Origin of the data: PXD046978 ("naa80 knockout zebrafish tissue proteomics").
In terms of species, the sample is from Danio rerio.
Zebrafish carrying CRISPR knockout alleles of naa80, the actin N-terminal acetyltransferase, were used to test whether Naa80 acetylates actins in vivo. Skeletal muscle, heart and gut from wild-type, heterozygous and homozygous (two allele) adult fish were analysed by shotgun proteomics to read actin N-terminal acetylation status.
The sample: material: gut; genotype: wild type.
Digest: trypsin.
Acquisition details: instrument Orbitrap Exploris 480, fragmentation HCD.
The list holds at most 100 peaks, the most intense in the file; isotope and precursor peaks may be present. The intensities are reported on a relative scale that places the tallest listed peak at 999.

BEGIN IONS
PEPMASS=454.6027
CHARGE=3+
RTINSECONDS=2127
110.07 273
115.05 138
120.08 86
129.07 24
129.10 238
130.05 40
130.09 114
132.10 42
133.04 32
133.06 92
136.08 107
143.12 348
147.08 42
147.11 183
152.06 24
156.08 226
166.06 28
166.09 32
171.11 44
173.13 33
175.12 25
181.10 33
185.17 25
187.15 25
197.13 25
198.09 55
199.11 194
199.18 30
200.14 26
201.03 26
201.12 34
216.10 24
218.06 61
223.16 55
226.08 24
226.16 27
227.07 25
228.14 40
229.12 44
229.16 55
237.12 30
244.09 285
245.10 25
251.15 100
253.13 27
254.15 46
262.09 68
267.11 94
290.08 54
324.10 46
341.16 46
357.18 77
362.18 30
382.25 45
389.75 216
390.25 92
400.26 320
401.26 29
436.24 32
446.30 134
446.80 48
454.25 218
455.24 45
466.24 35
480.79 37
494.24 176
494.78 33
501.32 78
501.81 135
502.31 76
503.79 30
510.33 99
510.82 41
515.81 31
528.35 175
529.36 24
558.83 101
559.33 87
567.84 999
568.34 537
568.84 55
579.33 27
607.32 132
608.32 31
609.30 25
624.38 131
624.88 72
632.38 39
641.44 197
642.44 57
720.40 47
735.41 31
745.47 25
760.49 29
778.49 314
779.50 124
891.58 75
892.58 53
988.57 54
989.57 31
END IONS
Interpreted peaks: 147.11: y1+ | 400.26: y4+ | 528.35: y5+ | 641.44: y6+ | 778.49: y7+ | 389.75: y7++ | 891.58: y8+ | 446.30: y8++ | 510.33: y9++ | 567.84: y10++ | 624.38: y11++ | 115.05: b2+ | 228.14: b3+ | 129.10: y1-H2O+ | 130.09: y1-NH3+ | 229.16: y2-NH3+ | 382.25: y4-H2O+ | 501.81: y9-NH3++ | 558.83: y10-H2O++ | 200.14: a3+ | 143.12: int. GI-CO | 171.11: int. GI | 201.12: int. ID-CO | 216.10: int. DQ-CO | 223.16: int. IH-CO | 226.16: int. KP | 229.12: int. ID | 244.09: int. DQ | 251.15: int. IH | 254.15: int. PGV | 357.18: int. IDQ | 494.24: int. DQIH | 110.07: imm H | 245.10: int. DQ isotope | 390.25: y7++ isotope | 401.26: y4+ isotope | 446.80: y8++ isotope | 502.31: y9-NH3++ isotope | 510.82: y9++ isotope | 559.33: y10-H2O++ isotope | 568.34: y10++ isotope | 568.84: y10++ 2nd isotope | 624.88: y11++ isotope | 642.44: y6+ isotope | 779.50: y7+ isotope | 892.58: y8+ isotope
Leading candidate: GGIDQIHIKPGVK
P(correct): 99%
Calculated monoisotopic mass: 1360.7827 Da
Mass error: +2.6 ppm
Intensity explained: 70%
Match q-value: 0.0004
From protein: rRNA 2'-O-methyltransferase fibrillarin (fbl, Q7ZTZ4)
Position in protein: 146-158
Taxon: Danio rerio
Cleavage: one end was not made by the enzyme
Residues whose order the peaks leave open: P10-V12